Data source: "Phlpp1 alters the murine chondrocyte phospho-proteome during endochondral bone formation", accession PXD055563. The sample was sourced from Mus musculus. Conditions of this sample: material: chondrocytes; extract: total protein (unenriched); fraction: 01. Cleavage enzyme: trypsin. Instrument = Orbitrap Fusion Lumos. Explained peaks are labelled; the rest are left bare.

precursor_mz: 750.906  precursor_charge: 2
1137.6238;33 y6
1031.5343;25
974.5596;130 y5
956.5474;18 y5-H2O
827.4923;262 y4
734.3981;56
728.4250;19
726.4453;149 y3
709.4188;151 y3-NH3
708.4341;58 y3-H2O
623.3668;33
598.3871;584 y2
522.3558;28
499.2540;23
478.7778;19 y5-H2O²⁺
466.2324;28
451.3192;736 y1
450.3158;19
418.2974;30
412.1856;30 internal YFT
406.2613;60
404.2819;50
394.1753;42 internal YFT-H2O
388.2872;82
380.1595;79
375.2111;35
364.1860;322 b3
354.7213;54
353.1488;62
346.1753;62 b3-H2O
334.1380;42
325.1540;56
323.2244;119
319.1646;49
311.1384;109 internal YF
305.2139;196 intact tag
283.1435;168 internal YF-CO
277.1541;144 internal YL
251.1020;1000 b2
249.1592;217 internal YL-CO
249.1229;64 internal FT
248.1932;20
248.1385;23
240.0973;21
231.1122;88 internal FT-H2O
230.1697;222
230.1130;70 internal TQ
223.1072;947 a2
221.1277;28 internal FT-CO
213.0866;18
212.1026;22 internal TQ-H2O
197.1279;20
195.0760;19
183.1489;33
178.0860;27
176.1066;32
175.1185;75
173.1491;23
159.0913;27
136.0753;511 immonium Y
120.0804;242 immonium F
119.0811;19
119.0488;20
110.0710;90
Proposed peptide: SYLYFTQFK[+304.2071]
Match confidence: 99%
Modifications: a TMTpro tag on K9; Matched intensity: 80%; Bonds covered: 7 of 8; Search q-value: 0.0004; Observed mass: 1499.797 Da; Stretches of unproven order: S1-Y2